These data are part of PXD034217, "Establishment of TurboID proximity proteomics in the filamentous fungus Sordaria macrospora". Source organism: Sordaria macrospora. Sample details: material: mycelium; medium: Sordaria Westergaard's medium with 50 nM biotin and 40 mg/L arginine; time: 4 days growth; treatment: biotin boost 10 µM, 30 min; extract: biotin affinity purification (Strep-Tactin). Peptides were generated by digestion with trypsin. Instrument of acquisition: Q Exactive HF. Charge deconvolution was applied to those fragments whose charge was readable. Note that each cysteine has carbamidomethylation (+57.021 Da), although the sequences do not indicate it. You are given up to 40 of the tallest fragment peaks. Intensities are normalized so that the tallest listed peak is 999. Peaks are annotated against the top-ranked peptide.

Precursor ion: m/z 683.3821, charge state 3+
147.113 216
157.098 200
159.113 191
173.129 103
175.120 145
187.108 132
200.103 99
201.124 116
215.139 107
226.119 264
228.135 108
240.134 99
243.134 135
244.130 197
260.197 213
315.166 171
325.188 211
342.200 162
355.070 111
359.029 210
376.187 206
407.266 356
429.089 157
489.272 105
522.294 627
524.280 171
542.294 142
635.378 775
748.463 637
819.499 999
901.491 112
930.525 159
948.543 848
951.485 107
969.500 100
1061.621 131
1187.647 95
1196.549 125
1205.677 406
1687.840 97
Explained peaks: {"y1 +K": 147.11, "y2 +L": 260.20, "y3 +F": 407.27, "y4 +D": 522.29, "y5 +L": 635.38, "y6 +L": 748.46, "y7 +A": 819.50, "y8 +E": 948.54, "y9 +L": 1061.62, "y11 +GS": 1205.68, "b2 +GV": 157.10, "b3 +S": 244.13, "b6 +VQA": 542.29, "y8-H2O": 930.53, "b3-H2O": 226.12, "b4-H2O": 325.19, "b6-H2O": 524.28, "b11-H2O": 969.50, "internal VS-CO": 159.11, "internal SL-CO": 173.13, "internal VS": 187.11, "internal QA": 200.10, "internal SL": 201.12, "internal TL": 215.14, "internal VQ": 228.14, "internal LE": 243.13, "internal SVQ": 315.17, "internal LDF": 376.19, "internal LLDF": 489.27}
Top candidate: GVSVQASTLGSLEALLDFLK
Certainty: 99%
Modifications: none | Formula: C92H154N22O30 | Precursor error: +2.1 ppm | Explained intensity: 85% | Cleavages seen: 13 of 19 | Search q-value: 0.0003 | From protein: Eukaryotic translation initiation factor 5B (SMACR_01718, A0A8S9A5E6)